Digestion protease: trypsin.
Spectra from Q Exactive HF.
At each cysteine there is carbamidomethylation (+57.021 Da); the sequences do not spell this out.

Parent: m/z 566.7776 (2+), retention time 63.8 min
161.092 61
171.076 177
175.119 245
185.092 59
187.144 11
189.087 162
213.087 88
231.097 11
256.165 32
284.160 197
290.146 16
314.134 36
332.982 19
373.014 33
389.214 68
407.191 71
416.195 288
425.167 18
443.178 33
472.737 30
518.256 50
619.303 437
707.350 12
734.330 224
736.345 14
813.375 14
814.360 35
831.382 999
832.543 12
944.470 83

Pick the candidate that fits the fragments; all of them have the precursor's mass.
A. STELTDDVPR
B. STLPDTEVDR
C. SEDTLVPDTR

Answer: B
Ion types: b and y; matched: 4 for A, 11 for B and 1 for C.

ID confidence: 0.99
Peak labels:
mz,ion
831.382,y7
619.303,y5
416.195,y7^2+
175.119,y1
734.330,y6
284.160,b3-H2O
171.076,b2-H2O
189.087,b2
213.087,int. PD
944.470,y8
407.191,y7-H2O^2+
389.214,y3
161.092,a2
185.092,int. PD-CO
518.256,y4
314.134,int. PDT
814.360,y7-NH3
443.178,int. PDTE
472.737,y8^2+
290.146,y2
813.375,y7-H2O
231.097,int. TE